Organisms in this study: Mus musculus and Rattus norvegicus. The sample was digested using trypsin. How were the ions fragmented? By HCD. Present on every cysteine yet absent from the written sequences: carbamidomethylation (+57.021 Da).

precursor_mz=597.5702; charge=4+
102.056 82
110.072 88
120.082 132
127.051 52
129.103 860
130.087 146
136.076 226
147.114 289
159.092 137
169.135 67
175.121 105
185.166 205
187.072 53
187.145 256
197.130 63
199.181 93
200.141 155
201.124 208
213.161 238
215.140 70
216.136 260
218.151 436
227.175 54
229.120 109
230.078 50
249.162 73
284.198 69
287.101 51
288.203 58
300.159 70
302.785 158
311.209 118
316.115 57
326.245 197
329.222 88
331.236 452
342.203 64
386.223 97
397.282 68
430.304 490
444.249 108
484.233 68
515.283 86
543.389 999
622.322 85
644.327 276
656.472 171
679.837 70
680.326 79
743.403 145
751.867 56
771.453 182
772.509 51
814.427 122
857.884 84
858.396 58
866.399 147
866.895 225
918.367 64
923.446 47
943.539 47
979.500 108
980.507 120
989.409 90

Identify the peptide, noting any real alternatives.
{"SKLDAEVAKWDDSGNDIIVLAK": "99%"}

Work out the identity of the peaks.
543.389 y5; 129.103 y1-H2O; 430.304 y4; 331.236 y3; 218.151 y2; 147.114 y1; 644.327 b6; 216.136 b2; 213.161 IV internal; 866.895 b16^2+i; 201.124 y2-NH3; 185.166 IV-CO internal; 326.245 IIV internal; 656.472 y6; 200.141 y2-H2O; 866.399 b16^2; 130.087 y1-NH3; 743.403 b7; 159.092 immonium W; 311.209 b3-H2O; 229.120 LD internal; 444.249 b4; 386.223 AKW internal; 199.181 II-CO internal; 329.222 b3; 515.283 b5; 622.322 b11^2; 857.884 b16-NH3^2; 102.056 immonium E; 300.159 LDA internal; 679.837 b12^2; 284.198 VLA internal; 397.282 IVLA internal; 342.203 DII internal; 316.115 DAE internal; 751.867 b14^2; 227.175 II internal; 187.072 DA internal; 287.101 GND internal; 230.078 ND internal